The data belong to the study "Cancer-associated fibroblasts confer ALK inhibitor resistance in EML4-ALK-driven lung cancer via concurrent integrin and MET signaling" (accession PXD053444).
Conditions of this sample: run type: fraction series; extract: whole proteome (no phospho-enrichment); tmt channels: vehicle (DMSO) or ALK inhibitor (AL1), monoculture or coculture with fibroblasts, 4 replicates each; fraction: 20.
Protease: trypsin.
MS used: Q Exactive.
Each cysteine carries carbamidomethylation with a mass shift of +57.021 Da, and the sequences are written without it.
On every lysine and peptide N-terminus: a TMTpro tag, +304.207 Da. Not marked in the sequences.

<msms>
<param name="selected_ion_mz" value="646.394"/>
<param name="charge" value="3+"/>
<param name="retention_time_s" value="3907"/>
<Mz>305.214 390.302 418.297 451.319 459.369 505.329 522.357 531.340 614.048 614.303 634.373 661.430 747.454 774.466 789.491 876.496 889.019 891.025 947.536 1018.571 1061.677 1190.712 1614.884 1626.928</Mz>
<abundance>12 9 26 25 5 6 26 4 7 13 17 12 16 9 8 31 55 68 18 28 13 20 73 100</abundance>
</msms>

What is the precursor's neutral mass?
Neutral mass: 1936.160 Da; formula: (m/z − 1.00728) × 3.

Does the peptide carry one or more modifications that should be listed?
No, there is none to report.

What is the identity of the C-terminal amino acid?
Lysine, i.e. K.

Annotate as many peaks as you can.
305.21 -> intact tag | 390.30 -> a(1) | 418.30 -> b(1) | 451.32 -> y(1) | 505.33 -> b(2) | 522.36 -> y(2) | 531.34 -> y(7)++ | 634.37 -> b(3) | 661.43 -> y(3)-NH3 | 747.45 -> b(4) | 789.49 -> y(4)-NH3 | 876.50 -> b(5) | 947.54 -> b(6) | 1018.57 -> b(7) | 1061.68 -> y(7) | 1190.71 -> y(8)

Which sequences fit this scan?
LSELEAALQRAK, probability 99%

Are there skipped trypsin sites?
Uncut after R10; total 1.